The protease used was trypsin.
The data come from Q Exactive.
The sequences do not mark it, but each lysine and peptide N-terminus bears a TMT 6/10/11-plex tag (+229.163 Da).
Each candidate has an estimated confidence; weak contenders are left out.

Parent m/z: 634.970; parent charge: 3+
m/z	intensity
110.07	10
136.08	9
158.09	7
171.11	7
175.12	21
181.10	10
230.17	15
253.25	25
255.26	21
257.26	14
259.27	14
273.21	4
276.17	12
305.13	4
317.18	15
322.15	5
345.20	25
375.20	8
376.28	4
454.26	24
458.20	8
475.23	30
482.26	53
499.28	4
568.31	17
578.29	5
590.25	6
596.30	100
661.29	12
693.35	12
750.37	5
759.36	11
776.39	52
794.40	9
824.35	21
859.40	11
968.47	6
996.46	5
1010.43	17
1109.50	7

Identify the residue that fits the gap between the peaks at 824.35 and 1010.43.
The residue matching the gap of 186.08 is tryptophan (W), residue mass 186.08.

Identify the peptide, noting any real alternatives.
DHNPTVWYADNGER
Chance of being right: 99%

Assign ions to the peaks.
mz,ion
110.07,H immonium
136.08,Y immonium
158.09,y1-NH3+
175.12,y1+
181.10,y3++
230.17,cleaved tag
345.20,b1+
454.26,a2+
458.20,y4-NH3+
475.23,y4+
482.26,b2+
568.31,a3+
578.29,b3-H2O+
590.25,y5+
596.30,b3+
661.29,y6+
693.35,b4+
776.39,b5-H2O+
794.40,b5+
824.35,y7+
1010.43,y8+
1109.50,y9+

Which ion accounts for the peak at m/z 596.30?
The ion observed at m/z 596.30 is b3+. It represents the first 3 residues (DHN), charge 1+.

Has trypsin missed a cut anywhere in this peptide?
No missed cleavages.